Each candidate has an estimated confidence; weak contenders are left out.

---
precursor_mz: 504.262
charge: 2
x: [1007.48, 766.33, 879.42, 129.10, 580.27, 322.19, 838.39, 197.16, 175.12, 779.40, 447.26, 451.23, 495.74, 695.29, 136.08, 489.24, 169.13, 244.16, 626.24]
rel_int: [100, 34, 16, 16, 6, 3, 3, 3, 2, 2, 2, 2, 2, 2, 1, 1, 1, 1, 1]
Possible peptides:
1. KIADEEFR (confident)
Modified residues: none
Chemical formula: C44H70N12O15
Bonds covered: 7 of 7
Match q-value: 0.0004
Neutral mass: 1006.509 Da
Ions assigned: 175.12 = y1+, 322.19 = y2+, 451.23 = y3+, 495.74 = precursor-NH3++, 580.27 = y4+, 695.29 = y5+, 766.33 = y6+, 879.42 = y7+

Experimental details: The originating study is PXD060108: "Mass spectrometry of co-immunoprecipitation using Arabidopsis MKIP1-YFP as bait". The sample was prepared from Arabidopsis thaliana. The protease used was trypsin. Run on Q Exactive. Processing: isotope clusters collapsed and converted to charge 1; other peaks left as measured.